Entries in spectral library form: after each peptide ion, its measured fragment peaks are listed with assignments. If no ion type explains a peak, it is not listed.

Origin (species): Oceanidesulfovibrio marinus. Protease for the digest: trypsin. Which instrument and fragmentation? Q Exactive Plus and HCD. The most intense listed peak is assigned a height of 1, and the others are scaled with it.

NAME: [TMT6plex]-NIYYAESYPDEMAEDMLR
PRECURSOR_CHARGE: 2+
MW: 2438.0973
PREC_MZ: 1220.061
        mz        int assignment
--------------------------------
   175.119      0.482         y1
   230.170      0.399    tag ion
   316.217      0.121         a1
   342.128      0.087 PDE internal
   344.212      0.956         b1
   419.242      0.836         y3
   429.301      0.441         a2
   457.296      1.000         b2
   534.270      0.254         y4
   592.363      0.096         a3
   620.359      0.885         b3
   734.350      0.077         y6
   755.429      0.113         a4
   783.422      0.569         b4
   854.460      0.380         b5
   865.390      0.204         y7
   983.503      0.498         b6
   994.433      0.476         y8
  1070.534      0.312         b7
  1206.508      0.519        y10
  1211.049      0.126 precursor-H2O(2+)
  1211.547      0.315 precursor-NH3(2+)
  1215.587      0.279     b8-H2O
  1233.599      0.296         b8
  1369.572      0.158        y11
  1445.677      0.224        b10
  1456.607      0.311        y12
  1585.648      0.150        y13
  1656.688      0.252        y14
  1819.747      0.221        y15
  1982.816      0.217        y16
  2095.891      0.078        y17
Probability: 99%

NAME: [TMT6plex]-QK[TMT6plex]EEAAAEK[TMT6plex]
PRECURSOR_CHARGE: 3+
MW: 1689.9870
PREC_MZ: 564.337
        mz        int assignment
--------------------------------
   101.071      0.192      imm Q
   102.055      0.180      imm E
   230.170      1.000    tag ion
   330.233      0.251         a1
   376.275      0.567         y1
   422.768      0.377     b3(2+)
   487.289      0.500     b4(2+)
   522.808      0.239     b5(2+)
   558.328      0.460     b6(2+)
   576.354      0.288         y3
   658.366      0.210     b8(2+)
   718.431      0.262         y5
Probability: 98%

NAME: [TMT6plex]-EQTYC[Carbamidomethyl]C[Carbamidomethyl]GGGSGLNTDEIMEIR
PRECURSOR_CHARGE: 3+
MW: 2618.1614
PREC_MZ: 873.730
        mz        int assignment
--------------------------------
   133.043      0.574 imm C(cam)
   136.075      0.400      imm Y
   175.119      0.538         y1
   216.098      0.186 NT internal
   275.080      0.144 C[Carbamidomethyl]GG internal
   288.202      0.639         y2
   417.244      0.320         y3
   487.270      0.212         b2
   548.285      0.517         y4
   570.306      0.131     b3-H2O
   588.318      0.595         b3
   661.369      0.295         y5
   723.385      0.114         a4
   751.381      1.000         b4
   790.412      0.349         y6
   905.439      0.345         y7
   911.412      0.621         b5
  1006.486      0.437         y8
  1071.444      0.235         b6
  1102.519      0.134     y9-H2O
  1103.508      0.237     y9-NH3
  1120.529      0.725         y9
  1128.465      0.205         b7
  1185.485      0.217         b8
  1233.614      0.125        y10
  1242.507      0.149         b9
  1290.634      0.297        y11
  1329.537      0.110        b10
  1386.559      0.182        b11
Probability: 99%

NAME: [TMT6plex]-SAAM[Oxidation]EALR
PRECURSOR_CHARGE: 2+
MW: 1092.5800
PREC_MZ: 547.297
        mz        int assignment
--------------------------------
   112.087      0.014  imm R-NH3
   158.092      0.030     y1-NH3
   175.119      0.161         y1
   230.170      0.076    tag ion
   271.176      0.018     y2-NH3
   317.201      0.016         b1
   359.239      0.037         y3
   459.277      0.012         b3
   515.298      1.000 precursor-CH4SO(2+)
   538.292      0.013 precursor-H2O(2+)
   671.352      0.023   b5-CH4SO
   735.351      0.013         b5
   742.392      0.028   b6-CH4SO
   806.391      0.011         b6
Probability: 99%

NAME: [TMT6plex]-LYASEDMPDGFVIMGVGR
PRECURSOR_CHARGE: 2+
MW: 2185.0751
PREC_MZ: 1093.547
        mz        int assignment
--------------------------------
   175.119      0.162         y1
   230.170      0.918    tag ion
   232.140      0.131         y2
   315.259      0.319         a1
   343.253      0.883         b1
   388.229      0.178         y4
   506.317      0.539         b2
   519.269      0.160         y5
   577.354      0.394         b3
   664.386      0.151         b4
   793.430      0.162         b5
   908.455      1.000         b6
   935.512      0.975         y9
  1039.495      0.304         b7
  1084.541      0.150 precursor-H2O(2+)
  1147.588      0.364        y11
  1251.576      0.400         b9
  1278.634      0.516        y12
  1609.732      0.143        y15
  1680.773      0.116        y16
  1843.820      0.169        y17
Probability: 99%

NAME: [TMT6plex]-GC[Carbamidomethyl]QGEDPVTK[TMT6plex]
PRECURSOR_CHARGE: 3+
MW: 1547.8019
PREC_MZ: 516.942
        mz        int assignment
--------------------------------
   102.055      0.093      imm E
   230.170      0.326    tag ion
   328.220      0.102 y4-H2O(2+)
   337.225      0.288     y4(2+)
   376.275      0.364         y1
   447.222      0.141         b2
   477.323      1.000         y2
   575.279      0.163         b3
   576.391      0.212         y3
   632.301      0.128         b4
   673.444      0.297         y4
   761.346      0.150         b5
   876.367      0.487         b6
Probability: 99%